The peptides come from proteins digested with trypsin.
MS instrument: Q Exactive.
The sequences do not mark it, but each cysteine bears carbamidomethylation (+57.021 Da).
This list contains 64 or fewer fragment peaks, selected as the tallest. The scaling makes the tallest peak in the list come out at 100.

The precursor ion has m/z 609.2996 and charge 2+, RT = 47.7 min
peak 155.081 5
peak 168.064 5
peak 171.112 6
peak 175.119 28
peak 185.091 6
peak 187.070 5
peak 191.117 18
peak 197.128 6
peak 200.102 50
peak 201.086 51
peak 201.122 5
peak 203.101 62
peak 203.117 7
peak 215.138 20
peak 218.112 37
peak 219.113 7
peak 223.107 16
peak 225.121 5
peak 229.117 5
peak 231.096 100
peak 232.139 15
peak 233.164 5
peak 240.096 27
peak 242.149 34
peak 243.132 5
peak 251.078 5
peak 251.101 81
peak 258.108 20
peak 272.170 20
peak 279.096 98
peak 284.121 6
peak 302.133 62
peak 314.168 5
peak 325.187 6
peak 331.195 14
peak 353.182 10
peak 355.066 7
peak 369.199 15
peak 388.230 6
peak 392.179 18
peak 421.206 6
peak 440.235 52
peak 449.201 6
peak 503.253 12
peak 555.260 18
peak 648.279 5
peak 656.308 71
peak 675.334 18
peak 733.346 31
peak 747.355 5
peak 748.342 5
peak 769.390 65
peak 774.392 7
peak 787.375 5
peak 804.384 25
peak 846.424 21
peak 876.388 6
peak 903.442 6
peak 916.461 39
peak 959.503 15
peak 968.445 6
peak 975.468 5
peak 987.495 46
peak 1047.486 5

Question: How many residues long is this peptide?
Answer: The peptide is 11 residues long.

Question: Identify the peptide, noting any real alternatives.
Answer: TEAFLTDAHGR (0.99)

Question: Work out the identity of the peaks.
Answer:
175.12,y1
187.07,int(DA)
191.12,int(AF-CO)
197.13,int(LT-H2O)
201.09,int(EA)
203.10,a2
215.14,int(LT)
219.11,int(AF)
231.10,b2
232.14,y2
284.12,b3-H2O
302.13,b3
369.20,y3
421.21,a4
440.24,y4
449.20,b4
555.26,y5
656.31,y6
769.39,y7
916.46,y8
968.45,b9-H2O
987.50,y9